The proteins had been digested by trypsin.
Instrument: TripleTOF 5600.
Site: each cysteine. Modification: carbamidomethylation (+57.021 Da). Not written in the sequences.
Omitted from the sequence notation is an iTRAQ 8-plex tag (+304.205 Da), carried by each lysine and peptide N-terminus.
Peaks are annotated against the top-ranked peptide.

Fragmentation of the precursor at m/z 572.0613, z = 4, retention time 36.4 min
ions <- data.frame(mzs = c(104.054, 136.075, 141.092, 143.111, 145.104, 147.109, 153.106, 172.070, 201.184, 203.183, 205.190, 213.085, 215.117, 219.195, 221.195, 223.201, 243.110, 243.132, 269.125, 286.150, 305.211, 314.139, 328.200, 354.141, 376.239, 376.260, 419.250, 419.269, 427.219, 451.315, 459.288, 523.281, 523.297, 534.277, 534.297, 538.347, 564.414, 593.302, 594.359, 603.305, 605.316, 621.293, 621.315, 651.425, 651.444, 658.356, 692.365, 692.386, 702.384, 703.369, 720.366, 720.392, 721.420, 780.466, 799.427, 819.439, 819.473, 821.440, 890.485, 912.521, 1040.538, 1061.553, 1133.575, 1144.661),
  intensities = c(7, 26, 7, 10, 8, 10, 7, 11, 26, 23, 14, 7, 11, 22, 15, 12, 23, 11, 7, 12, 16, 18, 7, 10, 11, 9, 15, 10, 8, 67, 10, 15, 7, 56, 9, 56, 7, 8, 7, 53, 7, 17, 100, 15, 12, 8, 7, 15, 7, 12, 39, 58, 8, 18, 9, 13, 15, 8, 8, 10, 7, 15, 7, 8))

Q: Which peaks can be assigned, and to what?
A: {"451.315": "y1 +K", "538.347": "y2 +S", "651.425": "y3 +L", "780.466": "y4 +E", "1040.538": "y6 +EM", "419.250": "b1 +N", "534.277": "b2 +D", "621.315": "b3 +S", "720.392": "b4 +V", "819.439": "b5 +V", "890.485": "b6 +A", "1061.553": "b9 +GGG", "603.305": "b3-18", "702.384": "b4-18", "703.369": "b4-17", "692.386": "a4", "172.070": "int(GGG)", "243.132": "int(IE)", "104.054": "M immonium", "305.211": "tag ion"}

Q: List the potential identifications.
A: NDSVVAGGGAIEMELSK (0.99)

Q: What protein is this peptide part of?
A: T-complex protein 1 subunit eta (CCT7, A0ABI7X8I1), residues 402 to 418.

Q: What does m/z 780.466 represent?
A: Ion y4 is the peak at m/z 780.466: the last 4 residues (ELSK), charge 1+.